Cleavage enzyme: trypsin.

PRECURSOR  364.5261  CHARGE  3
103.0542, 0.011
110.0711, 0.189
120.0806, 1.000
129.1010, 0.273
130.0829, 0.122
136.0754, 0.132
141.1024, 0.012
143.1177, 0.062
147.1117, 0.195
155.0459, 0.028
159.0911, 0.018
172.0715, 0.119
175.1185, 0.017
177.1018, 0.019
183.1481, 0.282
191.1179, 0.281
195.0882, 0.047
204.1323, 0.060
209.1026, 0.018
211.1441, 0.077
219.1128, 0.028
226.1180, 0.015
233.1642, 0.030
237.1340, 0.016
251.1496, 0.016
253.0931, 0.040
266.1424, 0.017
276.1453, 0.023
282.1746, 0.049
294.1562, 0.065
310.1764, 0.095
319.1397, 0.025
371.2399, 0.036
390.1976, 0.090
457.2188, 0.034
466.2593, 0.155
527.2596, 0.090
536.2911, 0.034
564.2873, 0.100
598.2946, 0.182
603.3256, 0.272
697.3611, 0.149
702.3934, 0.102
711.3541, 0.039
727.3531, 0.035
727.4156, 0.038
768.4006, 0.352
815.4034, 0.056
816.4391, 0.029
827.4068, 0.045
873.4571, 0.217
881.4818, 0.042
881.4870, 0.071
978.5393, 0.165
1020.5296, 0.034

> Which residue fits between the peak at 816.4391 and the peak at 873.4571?
The match is glycine (G): gap 57.0180, residue mass 57.0215.

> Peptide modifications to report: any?
No reportable modification.

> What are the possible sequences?
AFGNVHGVYK
Assignment confidence: 99%
Next best: none close

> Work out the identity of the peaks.
| m/z | ion |
|---|---|
| 110.0711 | Imm-H |
| 120.0806 | Imm-F |
| 129.1010 | y(1)-H2O |
| 136.0754 | Imm-Y |
| 147.1117 | y(1) |
| 172.0715 | internal GN |
| 191.1179 | a(2) |
| 195.0882 | internal HG |
| 219.1128 | b(2) |
| 237.1340 | internal VH |
| 294.1562 | internal VHG |
| 310.1764 | y(2) |
| 319.1397 | internal FGN |
| 457.2188 | internal HGVY |
| 603.3256 | y(5) |
| 702.3934 | y(6) |
| 816.4391 | y(7) |
| 873.4571 | y(8) |
| 1020.5296 | y(9) |

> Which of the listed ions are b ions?
b2.

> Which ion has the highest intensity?
The ion at m/z 120.0806 is Imm-F, corresponding to the immonium ion of phenylalanine.